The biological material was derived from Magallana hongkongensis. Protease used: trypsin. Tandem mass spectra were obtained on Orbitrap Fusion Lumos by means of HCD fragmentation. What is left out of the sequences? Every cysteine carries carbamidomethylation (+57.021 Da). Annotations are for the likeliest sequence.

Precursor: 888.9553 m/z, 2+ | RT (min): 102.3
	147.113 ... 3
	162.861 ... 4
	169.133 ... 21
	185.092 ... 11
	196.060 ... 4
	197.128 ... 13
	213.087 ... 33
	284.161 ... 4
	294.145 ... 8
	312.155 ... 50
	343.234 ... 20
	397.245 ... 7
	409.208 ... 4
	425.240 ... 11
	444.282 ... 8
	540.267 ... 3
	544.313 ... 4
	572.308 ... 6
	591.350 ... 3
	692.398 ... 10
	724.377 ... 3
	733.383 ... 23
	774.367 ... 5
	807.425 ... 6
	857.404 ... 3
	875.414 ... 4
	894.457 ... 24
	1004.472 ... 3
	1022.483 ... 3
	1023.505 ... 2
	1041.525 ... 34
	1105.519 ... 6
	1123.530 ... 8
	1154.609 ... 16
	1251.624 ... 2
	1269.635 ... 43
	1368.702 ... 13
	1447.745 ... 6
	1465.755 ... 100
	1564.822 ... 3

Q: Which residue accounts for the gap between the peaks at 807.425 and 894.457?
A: A residue mass of 87.032, that of serine (S), matches the observed gap of 87.032.

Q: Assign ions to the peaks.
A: y1 147.11, y3 343.23, y4 444.28, y5 591.35, y6 692.40, y7 807.43, y8 894.46, y9 1041.53, y10 1154.61, y11 1269.64, y12 1368.70, y13 1465.76, y13²⁺ 733.38, y14 1564.82, b2 213.09, b3 312.16, b4 409.21, y11-H2O 1251.62, y13-H2O 1447.75, y13-H2O²⁺ 724.38, b3-H2O 294.15, a2 185.09, a3 284.16, int(PV-CO) 169.13, int(PV) 197.13, int(PVDL) 425.24, int(PVDLF) 572.31

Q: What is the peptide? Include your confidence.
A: DPVPVDLFSDTFTPVK
Chance of being right: 99%

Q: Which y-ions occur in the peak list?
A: y1, y3, y4, y5, y6, y7, y8, y9, y10, y11, y12, y13 and y14.

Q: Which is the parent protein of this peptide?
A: Uncharacterized protein (A0A8W8NVJ3, Magallana gigas), residues 509 to 524; number of other genes with the same peptide: 3.

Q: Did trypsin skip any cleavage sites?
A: Missed cleavages: none.